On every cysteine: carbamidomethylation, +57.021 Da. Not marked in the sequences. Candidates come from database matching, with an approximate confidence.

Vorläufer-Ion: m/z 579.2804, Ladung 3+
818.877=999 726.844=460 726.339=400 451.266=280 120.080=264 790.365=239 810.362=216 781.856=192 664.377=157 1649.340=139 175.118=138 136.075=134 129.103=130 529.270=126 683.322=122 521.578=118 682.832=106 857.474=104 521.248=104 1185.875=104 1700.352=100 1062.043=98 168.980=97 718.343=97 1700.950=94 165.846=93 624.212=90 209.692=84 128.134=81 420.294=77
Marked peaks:
120.080	imm. F
129.103	a2
136.075	imm. Y
175.118	y1
451.266	y3
664.377	y5
682.832	y11(2+)
726.339	y12(2+)
726.844	y12(2+) isotope
781.856	y13-NH3(2+)
790.365	y13(2+)
810.362	b8
818.877	y14(2+)
What it could be:
- VGQSEVSTFDNVIYR with a sodium ion in place of a proton (+21.982 Da); the site is not settled (strong)
Protein: Vitellogenin-3 (vit-3, Q9N4J2)
Residues: 1310-1324
Precursor neutral mass: 1734.819 Da

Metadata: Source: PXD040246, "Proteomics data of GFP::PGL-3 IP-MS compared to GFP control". Source organism: Caenorhabditis elegans. Experimental condition: material: embryos; treatment: heat stress (26 °C); extract: GFP-Trap immunoprecipitation. Peptides were produced with trypsin as the protease. Instrument and fragmentation method: Orbitrap Exploris 480, HCD.